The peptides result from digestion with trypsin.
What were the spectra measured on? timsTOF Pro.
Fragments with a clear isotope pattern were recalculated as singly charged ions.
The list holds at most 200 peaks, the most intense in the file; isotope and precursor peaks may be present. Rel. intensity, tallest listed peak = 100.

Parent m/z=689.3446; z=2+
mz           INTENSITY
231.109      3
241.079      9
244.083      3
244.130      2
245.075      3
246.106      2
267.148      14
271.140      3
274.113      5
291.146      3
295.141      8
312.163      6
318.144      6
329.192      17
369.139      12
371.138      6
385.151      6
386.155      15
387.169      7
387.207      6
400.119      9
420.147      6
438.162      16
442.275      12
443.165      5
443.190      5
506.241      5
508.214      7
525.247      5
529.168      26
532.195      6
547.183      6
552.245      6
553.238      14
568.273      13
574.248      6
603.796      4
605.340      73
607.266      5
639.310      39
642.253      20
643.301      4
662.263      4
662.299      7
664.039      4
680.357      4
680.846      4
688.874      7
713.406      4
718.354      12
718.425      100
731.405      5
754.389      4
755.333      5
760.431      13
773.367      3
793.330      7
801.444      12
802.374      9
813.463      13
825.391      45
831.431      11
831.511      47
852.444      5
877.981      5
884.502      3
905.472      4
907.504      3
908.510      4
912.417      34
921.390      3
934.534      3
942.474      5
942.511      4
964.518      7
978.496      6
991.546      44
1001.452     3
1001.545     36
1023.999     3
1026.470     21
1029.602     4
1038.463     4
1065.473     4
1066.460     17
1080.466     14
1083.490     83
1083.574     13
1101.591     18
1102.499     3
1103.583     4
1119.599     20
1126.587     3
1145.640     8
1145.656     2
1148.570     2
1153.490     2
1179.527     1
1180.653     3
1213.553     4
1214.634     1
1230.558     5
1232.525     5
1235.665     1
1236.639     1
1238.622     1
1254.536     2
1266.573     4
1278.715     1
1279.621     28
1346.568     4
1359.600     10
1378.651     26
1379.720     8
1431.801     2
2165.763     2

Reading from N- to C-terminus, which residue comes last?
That is arginine (R).

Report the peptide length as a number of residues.
The peptide is 11 residues long.

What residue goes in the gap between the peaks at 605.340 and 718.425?
The two peaks differ by 113.085; this matches leucine or isoleucine (L/I), residue mass 113.084.

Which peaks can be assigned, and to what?
329.192 -> y3; 442.275 -> y4; 605.340 -> y5; 718.425 -> y6; 831.511 -> y7; 991.546 -> y8; 1119.599 -> y9; 547.183 -> b4; 312.163 -> y3-NH3; 241.079 -> b2-H2O; 369.139 -> b3-H2O; 529.168 -> b4-H2O; 642.253 -> b5-H2O; 755.333 -> b6-H2O; 387.207 -> int(C[Carbamidomethyl]IL)

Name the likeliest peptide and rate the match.
EEQC[Carbamidomethyl]ILYLGPR - 99%

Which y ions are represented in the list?
y3, y4, y5, y6, y7, y8 and y9.

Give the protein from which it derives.
Peptidyl-prolyl cis-trans isomerase FKBP5 (FKBP5, Q13451), residues 212 to 222.

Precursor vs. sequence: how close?
Theoretical m/z 689.3452; mass error -0.9 ppm.